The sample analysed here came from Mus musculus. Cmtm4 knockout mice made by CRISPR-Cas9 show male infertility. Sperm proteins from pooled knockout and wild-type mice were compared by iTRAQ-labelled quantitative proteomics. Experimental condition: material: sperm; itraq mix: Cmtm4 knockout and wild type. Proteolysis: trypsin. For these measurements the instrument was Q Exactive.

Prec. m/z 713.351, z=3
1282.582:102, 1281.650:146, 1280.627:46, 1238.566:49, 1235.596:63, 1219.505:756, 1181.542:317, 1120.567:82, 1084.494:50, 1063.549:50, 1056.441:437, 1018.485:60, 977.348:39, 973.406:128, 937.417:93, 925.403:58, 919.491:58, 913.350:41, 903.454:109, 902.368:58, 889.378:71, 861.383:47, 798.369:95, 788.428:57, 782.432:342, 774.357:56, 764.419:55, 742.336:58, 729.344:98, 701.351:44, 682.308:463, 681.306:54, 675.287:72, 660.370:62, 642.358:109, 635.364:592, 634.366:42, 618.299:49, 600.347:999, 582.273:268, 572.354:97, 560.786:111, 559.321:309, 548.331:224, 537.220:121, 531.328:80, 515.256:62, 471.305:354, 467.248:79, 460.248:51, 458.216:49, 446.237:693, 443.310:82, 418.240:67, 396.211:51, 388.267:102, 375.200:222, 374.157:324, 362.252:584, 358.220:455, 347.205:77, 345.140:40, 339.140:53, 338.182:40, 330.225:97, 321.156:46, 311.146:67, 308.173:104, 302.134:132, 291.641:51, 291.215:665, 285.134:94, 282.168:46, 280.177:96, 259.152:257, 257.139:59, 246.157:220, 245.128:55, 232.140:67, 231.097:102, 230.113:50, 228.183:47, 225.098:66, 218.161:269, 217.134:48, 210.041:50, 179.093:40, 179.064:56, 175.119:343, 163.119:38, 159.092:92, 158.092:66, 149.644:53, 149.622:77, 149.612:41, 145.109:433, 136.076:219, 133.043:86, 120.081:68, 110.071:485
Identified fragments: 446.24 is b3+; 291.22 is y1+; 635.36 is y4+; 362.25 is y2+; 110.07 is immonium H; 145.11 is whole tag; 782.43 is y5+; 559.32 is b4+; 218.16 is a1+; 548.33 is y3+; 375.20 is b2+; 246.16 is b1+; 560.79 is y9++; 903.45 is b7+; 642.36 is b5-H2O+; 159.09 is immonium W; 1120.57 is y9+; 531.33 is a4+; 347.21 is a2+; 120.08 is immonium F; 418.24 is a3+; 1235.60 is y10+; 660.37 is b5+; 1018.49 is b8+; 919.49 is y6+; 788.43 is b6+; 764.42 is y5-H2O+; 339.14 is internal-GGSH; 460.25 is y6++; 1063.55 is y8+; 618.30 is y10++; 345.14 is internal-TQD
Candidate: [+144.1021]-TEAITQDN[+0.9840]GGSHFSWAK[+144.1021]
Probability: 99%
Other possibilities: nothing close
Formula: C88[13C]6H140N24[15N]2O31
Protein match: Probable D-lactate dehydrogenase, mitochondrial (Ldhd, Q7TNG8)
Position in protein: 319-335